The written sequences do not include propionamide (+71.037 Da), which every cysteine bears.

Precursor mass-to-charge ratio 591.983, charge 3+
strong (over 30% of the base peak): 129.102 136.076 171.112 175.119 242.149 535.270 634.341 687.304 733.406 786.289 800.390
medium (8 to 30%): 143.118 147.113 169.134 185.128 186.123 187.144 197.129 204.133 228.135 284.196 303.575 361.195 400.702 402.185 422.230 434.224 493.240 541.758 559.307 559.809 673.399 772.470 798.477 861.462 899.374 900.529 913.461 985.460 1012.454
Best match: N(+0.98)RPSSGSLIQVVTTEGK (confidence 90%)
Mods: deamidation on N1 | Calculated monoisotopic mass: 1772.9268 Da | Explained intensity: 42% | Bonds covered: 9 of 16 | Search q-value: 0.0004 | Order not fixed by the main ion series: N1-S7, T14-E15
Interpreted peaks: y1-H2O 129.102, y1 147.113, y2-H2O 186.123, y2 204.133, b8++ 400.702, y8-H2O++ 422.230, y4 434.224, y5 535.270, y6 634.341, b7 687.304, y7 733.406, b8 800.390, y8 861.462, b9 913.461

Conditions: Sample from Bos taurus. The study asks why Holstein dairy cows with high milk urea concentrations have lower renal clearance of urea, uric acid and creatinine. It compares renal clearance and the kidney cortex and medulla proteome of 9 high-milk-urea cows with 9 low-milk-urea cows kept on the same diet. Experimental condition: strain: German Holstein; material: kidney cortex and medulla; medium: total mixed ration, 15% crude protein. Digestion was done with trypsin. Acquisition was done on Q Exactive HF.